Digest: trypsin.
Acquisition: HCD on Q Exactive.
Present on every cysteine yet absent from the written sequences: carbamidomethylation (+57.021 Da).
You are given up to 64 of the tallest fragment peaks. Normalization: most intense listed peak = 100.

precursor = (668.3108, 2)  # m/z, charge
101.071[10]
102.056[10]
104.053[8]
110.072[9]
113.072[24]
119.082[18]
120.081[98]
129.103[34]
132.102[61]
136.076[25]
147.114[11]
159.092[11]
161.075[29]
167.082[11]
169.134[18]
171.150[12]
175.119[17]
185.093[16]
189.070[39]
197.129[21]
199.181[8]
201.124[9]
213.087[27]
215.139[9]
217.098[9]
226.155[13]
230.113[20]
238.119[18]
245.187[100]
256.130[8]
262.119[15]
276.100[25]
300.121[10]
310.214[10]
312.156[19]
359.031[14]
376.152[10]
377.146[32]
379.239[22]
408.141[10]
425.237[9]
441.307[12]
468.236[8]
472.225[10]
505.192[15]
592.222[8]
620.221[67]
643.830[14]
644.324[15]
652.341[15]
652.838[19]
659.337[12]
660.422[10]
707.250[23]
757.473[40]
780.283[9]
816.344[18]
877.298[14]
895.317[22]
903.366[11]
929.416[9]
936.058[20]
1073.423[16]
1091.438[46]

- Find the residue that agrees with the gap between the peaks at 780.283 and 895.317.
  Gap: 115.034 | Match: aspartate (D) | Residue mass: 115.027

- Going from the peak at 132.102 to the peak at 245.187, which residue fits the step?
  Measured gap 113.085 versus residue mass 113.084: a match to leucine or isoleucine (L/I).

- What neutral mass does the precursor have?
  It is 1334.607 Da, since (m/z − 1.00728) × 2 gives that value.

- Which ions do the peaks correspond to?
  132.102 y1, 245.187 y2, 441.307 y4, 189.070 b2, 276.100 b3, 780.283 b7, 895.317 b8, 1091.438 b10, 877.298 b8-H2O, 1073.423 b10-H2O, 161.075 a2, 300.121 int SPD, 310.214 int PVI, 312.156 int DPV, 376.152 int PDY, 408.141 int DYE, 505.192 int PDYE, 620.221 int PDYED, 102.056 Imm-E, 104.053 Imm-M, 136.076 Imm-Y

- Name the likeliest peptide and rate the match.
  GMSPDYEDPVIL, 99%

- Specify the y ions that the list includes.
  y1, y2 and y4.